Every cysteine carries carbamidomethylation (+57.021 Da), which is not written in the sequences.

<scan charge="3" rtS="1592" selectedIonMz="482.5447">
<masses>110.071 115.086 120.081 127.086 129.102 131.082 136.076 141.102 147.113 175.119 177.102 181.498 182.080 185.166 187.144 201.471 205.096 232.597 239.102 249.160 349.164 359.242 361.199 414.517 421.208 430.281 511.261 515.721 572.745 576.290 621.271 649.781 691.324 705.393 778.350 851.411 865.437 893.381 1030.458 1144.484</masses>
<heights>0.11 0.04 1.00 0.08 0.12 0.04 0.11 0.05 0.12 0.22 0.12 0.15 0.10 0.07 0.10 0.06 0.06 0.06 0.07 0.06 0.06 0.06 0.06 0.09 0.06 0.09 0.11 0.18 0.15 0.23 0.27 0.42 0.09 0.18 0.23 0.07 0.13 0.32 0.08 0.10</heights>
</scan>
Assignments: {"H immonium": 110.071, "F immonium": 120.081, "y1": 175.119, "a2": 177.102, "b2": 205.096, "PGGH internal": 349.164, "y2": 361.199, "y11+++": 414.517, "y8++": 515.721, "y10++": 572.745, "y4": 576.290, "y11++": 621.271, "y12++": 649.781, "y5": 691.324, "y6": 778.350, "y7": 893.381, "y10": 1144.484}
Peptide: FGPGGHDSDSQWR (almost certain, 99%)
PTMs: none; Formula: C62H84N20O21; Calculated monoisotopic mass: 1444.6120 Da; Mass error: +0.2 ppm; Explained intensity: 65%; Neutral mass: 1444.612 Da; Order not shown by the fragments: S10-Q11

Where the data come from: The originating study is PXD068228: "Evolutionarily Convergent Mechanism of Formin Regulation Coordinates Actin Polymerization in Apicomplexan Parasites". organism=Toxoplasma gondii ME49. The sample: strain: ME49; extract: in-gel tryptic digest. Proteolysis was carried out with trypsin. Instrument used: Orbitrap Eclipse.